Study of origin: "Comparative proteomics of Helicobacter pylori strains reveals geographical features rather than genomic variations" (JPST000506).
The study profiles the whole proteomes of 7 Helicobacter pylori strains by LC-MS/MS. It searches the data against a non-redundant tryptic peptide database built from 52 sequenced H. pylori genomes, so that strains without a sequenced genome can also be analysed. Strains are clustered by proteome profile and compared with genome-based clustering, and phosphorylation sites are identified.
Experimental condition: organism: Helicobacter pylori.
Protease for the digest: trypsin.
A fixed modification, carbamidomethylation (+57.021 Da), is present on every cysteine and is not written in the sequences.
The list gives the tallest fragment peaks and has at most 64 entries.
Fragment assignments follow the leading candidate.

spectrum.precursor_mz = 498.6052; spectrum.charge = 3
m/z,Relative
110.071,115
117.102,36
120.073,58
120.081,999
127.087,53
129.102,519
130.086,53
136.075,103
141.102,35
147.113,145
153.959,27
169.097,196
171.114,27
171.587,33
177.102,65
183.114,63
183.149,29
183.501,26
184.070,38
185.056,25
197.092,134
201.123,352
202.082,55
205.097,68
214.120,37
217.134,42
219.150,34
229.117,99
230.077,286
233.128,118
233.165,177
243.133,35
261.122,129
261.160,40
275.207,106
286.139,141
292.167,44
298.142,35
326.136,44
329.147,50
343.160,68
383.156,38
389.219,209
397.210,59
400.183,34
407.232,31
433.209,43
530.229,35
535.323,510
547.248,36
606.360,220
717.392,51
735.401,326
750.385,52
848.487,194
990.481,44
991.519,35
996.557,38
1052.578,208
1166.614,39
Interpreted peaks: 120.08 [imm. F], 129.10 [y1-H2O], 130.09 [y1-NH3], 136.08 [imm. Y], 141.10 [int(AP-CO)], 147.11 [y1], 169.10 [int(AP)], 171.11 [int(LG)], 177.10 [int(GF-CO)], 197.09 [b2-NH3], 201.12 [int(DL-CO)], 202.08 [int(ND-CO)], 205.10 [int(GF)], 214.12 [b2], 229.12 [int(DL)], 230.08 [int(ND)], 233.13 [int(PY-CO)], 233.17 [int(FI-CO)], 243.13 [int(IE)], 261.12 [int(PY)], 261.16 [int(FI)], 275.21 [y2], 286.14 [int(DLG)], 292.17 [int(YK)], 298.14 [int(EAP)], 329.15 [b3], 343.16 [int(NDL)], 389.22 [int(PYK)], 400.18 [int(NDLG)], 433.21 [int(DLGF)], 535.32 [y4], 606.36 [y5], 717.39 [y6-H2O], 735.40 [y6], 848.49 [y7], 1052.58 [y9]
Interpretation: VNDLGFIEAPYKK
Match confidence: very strong, 99%
Mods: none | Molecular formula: C70H108N16O20 | Calculated mass: 1492.7926 Da | Error: +0.8 ppm | Explained intensity: 85% | Backbone bonds with an ion: 9 of 12 | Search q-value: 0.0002 | Protein match: Bifunctional DNA-directed RNA polymerase subunit beta-beta' (rpoBC, O25806) | Protein positions: 595-607 | Protein's organism: Helicobacter pylori | Measured neutral mass: 1492.794 Da